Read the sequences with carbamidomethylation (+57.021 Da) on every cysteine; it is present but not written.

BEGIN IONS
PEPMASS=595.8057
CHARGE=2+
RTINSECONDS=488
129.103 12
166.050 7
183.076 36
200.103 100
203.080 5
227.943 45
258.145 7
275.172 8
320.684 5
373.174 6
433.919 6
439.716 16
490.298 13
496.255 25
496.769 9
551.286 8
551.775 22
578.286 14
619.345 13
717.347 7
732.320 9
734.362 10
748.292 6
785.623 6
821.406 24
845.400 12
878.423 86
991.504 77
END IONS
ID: AQLGSDESKQK (99%)
Modifications: none | Chemical formula: C48H83N15O20 | Precursor mass error: +2.5 ppm | Observed mass: 1189.597 Da
Assigned peaks: 129.10: y1-H2O, 183.08: b2-NH3, 200.10: b2, 258.15: y2-NH3, 275.17: y2, 373.17: internal LGSD, 439.72: y8++, 490.30: y4, 496.26: y9++, 551.29: y10-H2O++, 551.78: y10-NH3++, 619.35: y5, 717.35: y6-NH3, 734.36: y6, 821.41: y7, 878.42: y8, 991.50: y9

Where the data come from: The study's record names Mus musculus and Heterocephalus glaber. The sample: extract: in-gel tryptic digest. Proteolysis was carried out with trypsin. Mass spectrometer Orbitrap Exploris 480, fragmentation HCD.